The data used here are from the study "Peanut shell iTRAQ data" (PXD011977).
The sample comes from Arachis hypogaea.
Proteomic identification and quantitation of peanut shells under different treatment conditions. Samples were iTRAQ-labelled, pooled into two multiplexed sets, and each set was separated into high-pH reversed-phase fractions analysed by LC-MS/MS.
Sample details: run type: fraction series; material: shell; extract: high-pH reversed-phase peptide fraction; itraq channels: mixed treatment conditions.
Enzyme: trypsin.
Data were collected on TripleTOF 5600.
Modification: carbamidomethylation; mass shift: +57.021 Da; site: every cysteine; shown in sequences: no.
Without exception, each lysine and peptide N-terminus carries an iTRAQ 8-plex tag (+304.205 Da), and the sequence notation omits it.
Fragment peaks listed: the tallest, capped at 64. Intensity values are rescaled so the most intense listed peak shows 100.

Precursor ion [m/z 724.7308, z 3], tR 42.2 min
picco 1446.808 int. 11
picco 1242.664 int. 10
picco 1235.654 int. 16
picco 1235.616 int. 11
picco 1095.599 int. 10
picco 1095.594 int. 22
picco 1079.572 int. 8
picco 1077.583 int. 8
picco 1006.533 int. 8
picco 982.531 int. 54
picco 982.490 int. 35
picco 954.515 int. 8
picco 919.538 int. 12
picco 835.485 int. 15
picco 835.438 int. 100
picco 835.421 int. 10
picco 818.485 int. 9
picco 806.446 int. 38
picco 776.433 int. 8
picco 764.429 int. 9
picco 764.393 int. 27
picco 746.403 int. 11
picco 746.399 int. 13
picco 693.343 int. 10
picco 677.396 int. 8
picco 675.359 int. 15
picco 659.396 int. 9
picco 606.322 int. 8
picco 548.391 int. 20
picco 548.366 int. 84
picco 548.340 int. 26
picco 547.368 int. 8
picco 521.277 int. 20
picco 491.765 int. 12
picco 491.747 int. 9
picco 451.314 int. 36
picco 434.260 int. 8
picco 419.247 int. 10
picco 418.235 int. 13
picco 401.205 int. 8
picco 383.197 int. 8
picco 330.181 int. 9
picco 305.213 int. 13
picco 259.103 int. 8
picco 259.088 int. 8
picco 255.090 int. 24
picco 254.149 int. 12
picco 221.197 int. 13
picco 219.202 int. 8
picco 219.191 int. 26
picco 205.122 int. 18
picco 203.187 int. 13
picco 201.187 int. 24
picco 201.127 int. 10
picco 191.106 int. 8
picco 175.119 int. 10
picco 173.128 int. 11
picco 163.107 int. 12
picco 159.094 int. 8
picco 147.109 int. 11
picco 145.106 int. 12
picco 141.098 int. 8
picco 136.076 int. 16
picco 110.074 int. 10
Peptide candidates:
1. TDATAAFLASLEEPK: almost certain, 99%
Formula: C83[13C]14H158N22[15N]2O31 | Precursor mass error: -10.6 ppm | Backbone bonds with an ion: 10 of 14 | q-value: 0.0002 | Observed mass: 2171.171 Da | Residues the ladder does not order: T1-D2, A3-A5, A9-S10
Assigned peaks: 451.31 y1, 548.37 y2, 677.40 y3, 806.45 y4, 919.54 y5, 521.28 b2, 764.39 b5, 835.44 b6, 982.53 b7, 1095.60 b8, 659.40 y3-18, 675.36 b4-18, 746.40 b5-18, 1077.58 b8-18, 1235.65 b10-18, 954.52 a7, 305.21 intact tag